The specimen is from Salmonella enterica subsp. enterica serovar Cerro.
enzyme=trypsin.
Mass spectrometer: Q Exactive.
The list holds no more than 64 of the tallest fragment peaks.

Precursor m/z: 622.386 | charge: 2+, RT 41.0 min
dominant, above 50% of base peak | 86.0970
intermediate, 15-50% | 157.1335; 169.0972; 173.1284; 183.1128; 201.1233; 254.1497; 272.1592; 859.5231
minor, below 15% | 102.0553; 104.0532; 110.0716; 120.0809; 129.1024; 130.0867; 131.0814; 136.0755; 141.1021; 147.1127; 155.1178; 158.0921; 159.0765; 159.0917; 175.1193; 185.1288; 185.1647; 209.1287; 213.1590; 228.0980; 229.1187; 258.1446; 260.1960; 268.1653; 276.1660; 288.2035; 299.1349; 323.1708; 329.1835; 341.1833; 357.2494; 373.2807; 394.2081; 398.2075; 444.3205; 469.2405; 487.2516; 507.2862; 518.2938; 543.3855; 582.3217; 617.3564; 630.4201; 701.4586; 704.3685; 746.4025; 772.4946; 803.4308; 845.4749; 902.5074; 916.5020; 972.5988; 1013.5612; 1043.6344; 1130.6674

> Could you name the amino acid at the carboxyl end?
The residue is lysine (K).

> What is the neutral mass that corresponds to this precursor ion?
A neutral mass of 1242.757 Da follows from (m/z − 1.00728) × 2.

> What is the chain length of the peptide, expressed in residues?
The peptide has 13 residues.

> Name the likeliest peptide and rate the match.
ISAISAASVALLK (0.99)

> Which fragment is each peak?
86.0970: imm(L/I), 129.1024: y1-H2O, 130.0867: y1-NH3, 131.0814: int SA-CO, 147.1127: y1, 157.1335: int AI-CO, 159.0765: int SA, 173.1284: a2, 183.1128: b2-H2O, 185.1288: int AI, 201.1233: b2, 254.1497: b3-H2O, 258.1446: int ASV, 260.1960: y2, 272.1592: b3, 329.1835: int AASV, 373.2807: y3, 444.3205: y4, 543.3855: y5, 630.4201: y6, 701.4586: y7, 772.4946: y8, 859.5231: y9, 972.5988: y10, 1043.6344: y11, 1130.6674: y12

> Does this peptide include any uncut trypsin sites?
None were missed.

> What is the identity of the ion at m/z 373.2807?
The ion observed at m/z 373.2807 is y3. It represents the last 3 residues (LLK), charge 1+.